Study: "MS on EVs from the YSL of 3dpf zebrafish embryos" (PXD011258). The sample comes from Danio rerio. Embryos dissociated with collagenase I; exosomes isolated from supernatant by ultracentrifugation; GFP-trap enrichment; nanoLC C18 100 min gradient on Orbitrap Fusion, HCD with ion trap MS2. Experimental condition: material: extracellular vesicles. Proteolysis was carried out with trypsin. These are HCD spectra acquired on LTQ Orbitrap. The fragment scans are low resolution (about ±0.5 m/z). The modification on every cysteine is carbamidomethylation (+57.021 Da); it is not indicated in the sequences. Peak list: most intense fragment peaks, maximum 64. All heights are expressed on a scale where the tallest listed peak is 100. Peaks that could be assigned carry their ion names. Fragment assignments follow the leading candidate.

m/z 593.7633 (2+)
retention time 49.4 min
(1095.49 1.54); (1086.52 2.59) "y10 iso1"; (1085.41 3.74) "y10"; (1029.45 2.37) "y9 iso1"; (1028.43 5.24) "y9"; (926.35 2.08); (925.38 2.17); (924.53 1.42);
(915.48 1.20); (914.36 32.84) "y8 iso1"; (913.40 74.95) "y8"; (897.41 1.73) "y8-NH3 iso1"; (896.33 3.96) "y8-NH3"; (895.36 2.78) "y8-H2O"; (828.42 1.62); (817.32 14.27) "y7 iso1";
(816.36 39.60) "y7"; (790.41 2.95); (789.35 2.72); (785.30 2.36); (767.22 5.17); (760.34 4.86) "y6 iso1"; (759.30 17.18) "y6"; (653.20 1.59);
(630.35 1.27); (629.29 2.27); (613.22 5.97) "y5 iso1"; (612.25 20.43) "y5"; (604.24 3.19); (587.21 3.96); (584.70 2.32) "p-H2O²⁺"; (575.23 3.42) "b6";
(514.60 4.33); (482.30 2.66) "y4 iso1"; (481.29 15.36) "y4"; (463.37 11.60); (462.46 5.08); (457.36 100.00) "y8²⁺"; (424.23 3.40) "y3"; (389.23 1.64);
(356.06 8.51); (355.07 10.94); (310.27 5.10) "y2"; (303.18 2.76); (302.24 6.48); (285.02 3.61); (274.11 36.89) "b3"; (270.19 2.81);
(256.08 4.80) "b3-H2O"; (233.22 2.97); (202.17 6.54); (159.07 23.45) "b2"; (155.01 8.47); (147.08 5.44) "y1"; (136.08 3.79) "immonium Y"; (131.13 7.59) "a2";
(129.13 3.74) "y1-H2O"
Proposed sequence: TGDPGFMGNYK, very strong, 99%
Mods: none
Formula: C52H75N13O17S
Theoretical neutral mass: 1185.5125 Da
From protein: Beta-crystallin B1 (crybb1, Q6DGZ8)
Location: 32-42
Protein's organism: Danio rerio
Precursor neutral mass: 1185.512 Da